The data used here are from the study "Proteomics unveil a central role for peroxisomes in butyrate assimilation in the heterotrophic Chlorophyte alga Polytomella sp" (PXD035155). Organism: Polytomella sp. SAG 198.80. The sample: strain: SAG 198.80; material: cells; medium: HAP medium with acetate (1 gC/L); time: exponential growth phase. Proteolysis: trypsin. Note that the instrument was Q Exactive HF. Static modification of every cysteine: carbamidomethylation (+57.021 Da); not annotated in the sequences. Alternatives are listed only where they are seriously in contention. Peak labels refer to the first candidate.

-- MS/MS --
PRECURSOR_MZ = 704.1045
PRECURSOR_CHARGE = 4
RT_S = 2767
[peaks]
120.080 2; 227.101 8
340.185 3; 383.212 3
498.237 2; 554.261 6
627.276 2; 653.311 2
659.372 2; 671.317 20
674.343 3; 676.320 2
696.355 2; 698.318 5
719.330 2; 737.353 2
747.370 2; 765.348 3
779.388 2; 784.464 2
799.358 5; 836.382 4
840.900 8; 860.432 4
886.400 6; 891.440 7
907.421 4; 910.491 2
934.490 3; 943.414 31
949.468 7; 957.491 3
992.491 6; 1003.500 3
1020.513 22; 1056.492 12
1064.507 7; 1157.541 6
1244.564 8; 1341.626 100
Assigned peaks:
  120.080 Imm-F
  227.101 internal PE
  340.185 internal IPE
  383.212 y3
  498.237 y4
  627.276 y5
  671.317 y13^2
  698.318 y6
  719.330 y14-17^2
  737.353 a6
  765.348 b6
  799.358 y7
  840.900 y16^2
  860.432 b7-18
  886.400 y8
  943.414 y9
  949.468 b8
  1020.513 b9
  1056.492 y10
  1157.541 y11
  1244.564 y12
  1341.626 y13
Interpretation: LKM[Oxidation]DNFLAAIPEIPSTLGSTAEDAHR
Estimated probability: 99%
Lower-ranked matches: none found
Mods: oxidation on M3; Molecular formula: C122H197N33O41S; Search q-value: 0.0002; Protein: Arginine biosynthesis protein (A6XGV4); Measured neutral mass: 2812.389 Da